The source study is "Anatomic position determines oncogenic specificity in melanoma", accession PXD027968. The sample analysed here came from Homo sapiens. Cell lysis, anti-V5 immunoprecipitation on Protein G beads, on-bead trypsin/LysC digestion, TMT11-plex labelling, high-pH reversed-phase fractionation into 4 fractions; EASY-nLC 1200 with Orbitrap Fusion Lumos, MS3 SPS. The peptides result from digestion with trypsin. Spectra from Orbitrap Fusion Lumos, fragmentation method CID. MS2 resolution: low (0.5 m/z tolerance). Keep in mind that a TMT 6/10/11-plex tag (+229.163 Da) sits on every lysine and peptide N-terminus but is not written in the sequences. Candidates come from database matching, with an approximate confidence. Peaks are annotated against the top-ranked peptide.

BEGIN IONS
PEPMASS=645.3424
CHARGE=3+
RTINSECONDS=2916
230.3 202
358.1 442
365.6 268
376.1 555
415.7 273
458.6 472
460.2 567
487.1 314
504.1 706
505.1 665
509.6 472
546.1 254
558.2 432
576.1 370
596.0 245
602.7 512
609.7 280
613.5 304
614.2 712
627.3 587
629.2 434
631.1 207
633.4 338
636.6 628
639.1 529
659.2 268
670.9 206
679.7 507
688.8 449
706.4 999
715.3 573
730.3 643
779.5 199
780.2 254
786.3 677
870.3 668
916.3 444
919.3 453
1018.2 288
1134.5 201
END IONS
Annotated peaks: y1+ +K 376.1, y3+ +AE 576.1, y4+ +T[Dehydrated] 659.2, y5+ +A 730.3, y5++ 365.6, y7+ +DA 916.3, y7++ 458.6, b7+ 919.3, b7++ 460.2, b8+ +V 1018.2, b8++ 509.6, b10++ +DA 602.7, b12++ +AT[Dehydrated] 679.7, b13++ +A 715.3, b14++ +E 780.2, y1-H2O+ 358.1, b11-H2O++ 629.2, b12-H2O++ 670.9, b13-H2O++ 706.4, b9-H2O++ or y3-H2O+ 558.2, precursor-H2O+++ 639.1
Ranking:
1. GETTTEAVDAAT[Dehydrated]AEK | 80%
Precursor neutral mass: 1933.005 Da